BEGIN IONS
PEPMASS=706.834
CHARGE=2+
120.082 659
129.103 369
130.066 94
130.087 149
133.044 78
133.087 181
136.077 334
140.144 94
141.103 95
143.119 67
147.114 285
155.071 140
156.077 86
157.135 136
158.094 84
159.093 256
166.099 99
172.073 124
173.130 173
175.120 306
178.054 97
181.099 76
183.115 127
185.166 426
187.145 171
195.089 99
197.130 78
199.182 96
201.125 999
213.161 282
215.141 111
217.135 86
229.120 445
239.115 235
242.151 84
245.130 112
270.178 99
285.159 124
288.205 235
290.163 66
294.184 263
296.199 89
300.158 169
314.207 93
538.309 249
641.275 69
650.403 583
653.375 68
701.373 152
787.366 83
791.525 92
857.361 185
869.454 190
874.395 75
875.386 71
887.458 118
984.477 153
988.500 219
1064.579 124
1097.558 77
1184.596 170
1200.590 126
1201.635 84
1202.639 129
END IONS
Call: HTIC(cam)EFSPFFK, probability 99%
Molecular formula: C67H93N15O17S
Calculated monoisotopic mass: 1411.6595 Da
Backbone bonds with an ion: 5 of 10
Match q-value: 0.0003
Protein match: Kinesin-like protein KIF16B (KIF16B, Q96L93)
Protein positions: 1295-1305
Taxon: Homo sapiens
Observed mass: 1411.653 Da
Order not shown by the fragments: H1-T2, I3-E5, F6-S7, P8-F9
Fragment assignments: [(120.08, "Imm-F"), (129.10, "y1-18"), (147.11, "y1"), (294.18, "y2"), (538.31, "y4"), (239.12, "b2"), (857.36, "b7-18"), (130.09, "y1-17"), (133.04, "Imm-C(cam)"), (875.39, "b7"), (641.28, "b5")]

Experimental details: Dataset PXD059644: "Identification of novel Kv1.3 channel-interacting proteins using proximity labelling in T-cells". In terms of species, the sample is from Homo sapiens. The sample: strain: Jurkat clone E6-1; material: cells; medium: RPMI-1640 with 10% FBS. The digestion used trypsin. The data come from Q Exactive. Fragment peaks have been charge-reduced to 1+ wherever their charge could be determined.